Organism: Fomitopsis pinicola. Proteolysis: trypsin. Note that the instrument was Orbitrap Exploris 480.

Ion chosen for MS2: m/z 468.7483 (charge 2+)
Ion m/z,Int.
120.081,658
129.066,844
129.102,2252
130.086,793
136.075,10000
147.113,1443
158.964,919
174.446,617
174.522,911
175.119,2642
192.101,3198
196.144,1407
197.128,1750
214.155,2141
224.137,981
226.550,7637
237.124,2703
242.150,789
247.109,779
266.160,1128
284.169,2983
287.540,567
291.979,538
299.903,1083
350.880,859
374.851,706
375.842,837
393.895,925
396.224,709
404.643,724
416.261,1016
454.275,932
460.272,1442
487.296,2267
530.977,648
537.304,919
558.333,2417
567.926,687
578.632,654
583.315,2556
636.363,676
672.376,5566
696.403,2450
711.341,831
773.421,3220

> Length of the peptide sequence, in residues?
8 amino acid residues.

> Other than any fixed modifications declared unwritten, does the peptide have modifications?
No modifications to list.

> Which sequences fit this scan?
1. YTNAALQR | near certain

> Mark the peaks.
175.119	y1
416.261	y3
487.296	y4
558.333	y5
672.376	y6
773.421	y7
247.109	b2-18
237.124	a2
136.075	immonium Y

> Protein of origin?
COP9 signalosome complex subunit 3 (FOMPIDRAFT_1136078, S8DL47, Fomitopsis schrenkii), residues 265 to 272.

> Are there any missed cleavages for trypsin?
None present.

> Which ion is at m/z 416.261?
The peak at m/z 416.261 comes from y3, that is, the last 3 residues (LQR), charge 1+.

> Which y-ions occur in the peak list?
y1, y3, y4, y5, y6 and y7.